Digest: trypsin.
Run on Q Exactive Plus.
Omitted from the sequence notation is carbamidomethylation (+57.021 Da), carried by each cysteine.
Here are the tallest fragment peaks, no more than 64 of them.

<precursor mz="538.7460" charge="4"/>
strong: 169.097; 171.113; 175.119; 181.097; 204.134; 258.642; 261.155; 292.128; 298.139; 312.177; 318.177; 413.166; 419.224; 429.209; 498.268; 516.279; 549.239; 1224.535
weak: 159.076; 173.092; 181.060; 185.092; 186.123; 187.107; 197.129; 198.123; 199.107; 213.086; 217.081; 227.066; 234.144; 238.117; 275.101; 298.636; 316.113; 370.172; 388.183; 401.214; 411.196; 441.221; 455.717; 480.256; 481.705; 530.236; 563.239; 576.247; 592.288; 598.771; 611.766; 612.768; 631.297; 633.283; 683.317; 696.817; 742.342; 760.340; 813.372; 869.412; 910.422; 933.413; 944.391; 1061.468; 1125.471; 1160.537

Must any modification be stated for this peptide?
Yep: oxidation on M5.

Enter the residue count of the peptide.
Residue count: 19.

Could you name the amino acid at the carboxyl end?
The residue is lysine (K).

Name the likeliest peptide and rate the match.
YQEEM[Oxidation]KHYVPAEDPTGGGK
How sure: firm

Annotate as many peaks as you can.
ion	m/z
y6	516.279
y4	318.177
y5	419.224
internal-PAED	413.166
y6++	258.642
internal-PT-H2O	181.097
b2	292.128
y6-H2O	498.268
internal-PA	169.097
internal-PAE	298.139
y3	261.155
internal-PT-CO	171.113
y2	204.134
b9	1224.535
b9++	612.768
b2-NH3	275.101
y5-H2O	401.214
b9-CH4SO	1160.537
b11++	696.817
y10-H2O	910.422
internal-DP-CO	185.092
b8++	563.239
y2-H2O	186.123
y7	631.297
internal-TG	159.076
b7-H2O	944.391
internal-PT	199.107
y2-NH3	187.107
internal-VP	197.129
y8-H2O	742.342
b8-CH4SO	1061.468
b8	1125.471
internal-AED	316.113
y10-H2O++	455.717
y9-H2O	813.372
internal-DP	213.086
internal-PTGGG	370.172
b7++	481.705
y8	760.340

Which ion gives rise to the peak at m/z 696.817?
At m/z 696.817 the ion is b11++, which denotes the first 11 residues (YQEEMKHYVPA), charge 2+.

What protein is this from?
HMG box domain-containing protein (PTTT1_LOCUS4182, A0A8J9TDQ7), residues 30 to 48.

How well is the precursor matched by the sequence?
By calculation the m/z is 538.7467, which means an error of -1.4 ppm.

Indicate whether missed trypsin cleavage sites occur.
Missed cleavages: 1; C-terminal to K6.